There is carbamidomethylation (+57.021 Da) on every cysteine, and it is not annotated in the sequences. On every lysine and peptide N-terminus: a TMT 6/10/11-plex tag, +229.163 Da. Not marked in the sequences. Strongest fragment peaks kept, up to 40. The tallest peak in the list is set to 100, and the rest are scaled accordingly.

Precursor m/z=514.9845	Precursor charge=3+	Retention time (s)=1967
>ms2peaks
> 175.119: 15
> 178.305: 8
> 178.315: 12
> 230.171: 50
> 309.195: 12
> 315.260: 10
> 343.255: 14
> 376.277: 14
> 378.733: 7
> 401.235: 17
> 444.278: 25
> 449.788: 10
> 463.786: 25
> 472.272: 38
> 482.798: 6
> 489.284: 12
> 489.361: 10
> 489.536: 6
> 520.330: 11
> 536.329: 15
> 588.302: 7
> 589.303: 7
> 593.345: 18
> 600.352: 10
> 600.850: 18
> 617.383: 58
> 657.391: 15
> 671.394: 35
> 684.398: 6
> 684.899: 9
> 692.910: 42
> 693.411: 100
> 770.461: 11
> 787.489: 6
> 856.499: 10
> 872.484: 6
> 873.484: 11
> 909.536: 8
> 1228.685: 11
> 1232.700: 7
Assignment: LEAGAVRPGSK (almost certain)
Calculated monoisotopic mass: 1541.9295 Da; Mass error: +1.4 ppm; Matched intensity: 42%; Bond coverage: 8 of 10; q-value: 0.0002; Observed mass: 1541.932 Da
What each peak is: y(1) = 376.277, y(3) = 520.330, y(4) = 617.383, y(4)++ = 309.195, y(9)++ = 536.329, y(10)++ = 600.850, b(1) = 343.255, b(4) = 600.352, b(5) = 671.394, b(6) = 770.461, b(7)++ = 463.786, y(5)-NH3++ = 378.733, b(7)-NH3 = 909.536, a(1) = 315.260, tag ion = 230.171

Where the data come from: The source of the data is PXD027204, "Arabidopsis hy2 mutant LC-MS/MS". Organism: Arabidopsis thaliana. Recorded for this sample: strain: Col-4; material: seedlings; genotype: wild type; medium: half-strength Murashige and Skoog, 1% sucrose, agar; fraction: 5. Digestion enzyme: trypsin. Tandem mass spectra were obtained on Orbitrap Fusion Lumos by means of HCD fragmentation.